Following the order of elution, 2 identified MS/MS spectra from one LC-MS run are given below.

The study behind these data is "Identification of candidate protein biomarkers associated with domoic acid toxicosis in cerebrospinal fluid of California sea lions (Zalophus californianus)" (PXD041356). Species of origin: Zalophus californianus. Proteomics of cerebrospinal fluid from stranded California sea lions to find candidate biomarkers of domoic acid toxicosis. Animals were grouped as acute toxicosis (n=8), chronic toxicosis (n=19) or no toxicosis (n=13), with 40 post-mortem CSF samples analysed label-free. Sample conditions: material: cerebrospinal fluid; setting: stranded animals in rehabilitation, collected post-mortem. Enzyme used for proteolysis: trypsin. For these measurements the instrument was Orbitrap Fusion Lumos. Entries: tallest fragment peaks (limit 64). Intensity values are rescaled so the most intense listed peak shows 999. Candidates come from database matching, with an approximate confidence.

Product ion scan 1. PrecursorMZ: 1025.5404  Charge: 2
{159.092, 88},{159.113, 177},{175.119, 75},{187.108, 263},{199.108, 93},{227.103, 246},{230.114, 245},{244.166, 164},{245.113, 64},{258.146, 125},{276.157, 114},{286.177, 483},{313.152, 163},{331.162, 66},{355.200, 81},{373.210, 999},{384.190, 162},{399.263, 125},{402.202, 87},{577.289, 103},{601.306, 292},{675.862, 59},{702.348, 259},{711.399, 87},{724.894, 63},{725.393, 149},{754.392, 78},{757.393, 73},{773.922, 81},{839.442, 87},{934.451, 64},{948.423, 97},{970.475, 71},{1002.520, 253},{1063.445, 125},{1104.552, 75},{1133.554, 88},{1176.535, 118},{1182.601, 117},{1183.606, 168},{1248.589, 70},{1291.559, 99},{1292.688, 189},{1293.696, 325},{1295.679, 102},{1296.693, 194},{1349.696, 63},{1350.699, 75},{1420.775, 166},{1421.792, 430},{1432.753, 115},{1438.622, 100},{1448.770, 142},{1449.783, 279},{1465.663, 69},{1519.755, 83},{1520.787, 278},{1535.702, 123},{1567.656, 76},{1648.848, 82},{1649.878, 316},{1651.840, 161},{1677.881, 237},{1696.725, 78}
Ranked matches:
* SVVLMSHLGRPDGVPMPEK isolated at M+1 - 99%
Modified residues: none | Bond coverage: 12 of 18 | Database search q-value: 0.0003 | Measured neutral mass: 2049.066 Da (M+1 peak) | Residues the ladder does not order: S1-V2, G9-D12, P15-M16, E18-K19
Fragment assignments: 276.157 is y2 | 373.210 is y3 | 601.306 is y5 | 757.393 is y7 | 1182.601 is y11 | 1295.679 is y12 | 1432.753 is y13 | 1519.755 is y14 | 187.108 is b2 | 286.177 is b3 | 399.263 is b4 | 754.392 is b7 | 1292.688 is b12 | 1349.696 is b13 | 1448.770 is b14 | 724.894 is b14++ | 258.146 is y2-H2O | 355.200 is y3-H2O | 159.113 is a2 | 1420.775 is a14 | 725.393 is b14++ isotope | 1183.606 is y11 isotope | 1293.696 is b12 isotope | 1296.693 is y12 isotope | 1350.699 is b13 isotope | 1449.783 is b14 isotope

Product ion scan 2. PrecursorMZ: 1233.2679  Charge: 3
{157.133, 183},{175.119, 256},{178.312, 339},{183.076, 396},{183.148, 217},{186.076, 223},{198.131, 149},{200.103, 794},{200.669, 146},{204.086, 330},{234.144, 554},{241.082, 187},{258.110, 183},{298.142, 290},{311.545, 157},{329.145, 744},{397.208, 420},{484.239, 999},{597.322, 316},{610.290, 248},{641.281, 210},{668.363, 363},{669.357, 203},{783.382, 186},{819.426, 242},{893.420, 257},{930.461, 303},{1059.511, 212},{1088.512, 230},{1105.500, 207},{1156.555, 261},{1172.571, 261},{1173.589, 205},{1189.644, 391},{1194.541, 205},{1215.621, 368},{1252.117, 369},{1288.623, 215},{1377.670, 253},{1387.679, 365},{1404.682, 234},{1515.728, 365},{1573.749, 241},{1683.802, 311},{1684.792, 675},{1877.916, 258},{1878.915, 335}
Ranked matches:
* AQELDALDNSHPIEVSVGHPAEVDEIFDAISYSK isolated at M+2 - 90%
Modified residues: none | Bond coverage: 15 of 33 | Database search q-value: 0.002 | Measured neutral mass: 3696.782 Da (M+2 peak) | Residues the ladder does not order: A1-Q2, L4-H11, P12-I13, E14-V17, G18-H19, P20-A21, E22-D24, E25-I26, S33-K34
Fragment assignments: 234.144 is y2 | 397.208 is y3 | 484.239 is y4 | 597.322 is y5 | 668.363 is y6 | 783.382 is y7 | 930.461 is y8 | 1172.571 is y10 | 1515.728 is y13 | 1683.802 is y15 | 1877.916 is y17 | 200.103 is b2 | 329.145 is b3 | 1194.541 is b11 | 1404.682 is b13 | 183.076 is b2-NH3 | 610.290 is b6-H2O | 258.110 is internal QE | 298.142 is internal PAE | 641.281 is internal PAEVDE | 1684.792 is y15 isotope | 1878.915 is y17 isotope